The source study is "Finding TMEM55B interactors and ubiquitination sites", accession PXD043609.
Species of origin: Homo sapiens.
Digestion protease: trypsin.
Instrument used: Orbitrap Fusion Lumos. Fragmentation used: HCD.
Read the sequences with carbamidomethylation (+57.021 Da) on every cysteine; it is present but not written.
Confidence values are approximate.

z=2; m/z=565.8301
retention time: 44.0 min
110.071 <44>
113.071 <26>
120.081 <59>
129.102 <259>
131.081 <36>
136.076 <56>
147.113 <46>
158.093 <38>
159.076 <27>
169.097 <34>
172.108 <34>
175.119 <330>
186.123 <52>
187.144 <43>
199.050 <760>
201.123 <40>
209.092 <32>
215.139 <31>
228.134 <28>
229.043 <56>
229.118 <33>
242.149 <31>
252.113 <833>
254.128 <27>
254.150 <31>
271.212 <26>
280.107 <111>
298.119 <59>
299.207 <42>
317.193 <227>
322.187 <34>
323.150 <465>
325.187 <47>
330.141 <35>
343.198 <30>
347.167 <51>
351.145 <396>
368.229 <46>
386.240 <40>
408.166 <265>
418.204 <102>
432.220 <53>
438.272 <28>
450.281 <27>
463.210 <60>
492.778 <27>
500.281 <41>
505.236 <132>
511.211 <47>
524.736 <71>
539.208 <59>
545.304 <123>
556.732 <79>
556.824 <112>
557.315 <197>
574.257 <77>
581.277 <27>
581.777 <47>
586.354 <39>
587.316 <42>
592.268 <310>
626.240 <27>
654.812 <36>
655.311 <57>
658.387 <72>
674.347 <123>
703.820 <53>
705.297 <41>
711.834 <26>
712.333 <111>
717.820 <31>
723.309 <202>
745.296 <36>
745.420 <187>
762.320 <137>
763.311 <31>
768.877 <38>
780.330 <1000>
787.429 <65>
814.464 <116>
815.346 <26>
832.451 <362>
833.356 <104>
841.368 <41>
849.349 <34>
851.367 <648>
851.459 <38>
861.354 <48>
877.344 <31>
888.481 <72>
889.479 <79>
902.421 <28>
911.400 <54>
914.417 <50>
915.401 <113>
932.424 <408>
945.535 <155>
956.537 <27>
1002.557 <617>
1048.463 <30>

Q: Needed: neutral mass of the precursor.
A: The calculation (m/z − 1.00728) × 2 returns 1129.646 Da.

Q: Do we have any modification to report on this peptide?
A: No, none.

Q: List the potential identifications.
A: KGLSSILDAAR
Certainty: confident

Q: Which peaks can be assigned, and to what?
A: y10 1002.557 | y8 832.451 | y1 175.119 | y3 317.193 | precursor-NH3²⁺ 557.315 | y7 745.420 | y9 945.535 | y5 545.304 | b8 814.464 | precursor-H2O²⁺ 556.824 | y6 658.387 | y4 432.220 | b2 186.123 | b4-H2O 368.229 | b3 299.207 | b4 386.240 | b6 586.354 | y1-NH3 158.093 | b2-NH3 169.097 | b5-H2O²⁺ 228.134 | y10-H2O²⁺ 492.778 | b10 956.537 | a3 271.212

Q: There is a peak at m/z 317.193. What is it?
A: m/z 317.193, ion y3, the last 3 residues (AAR), charge 1+.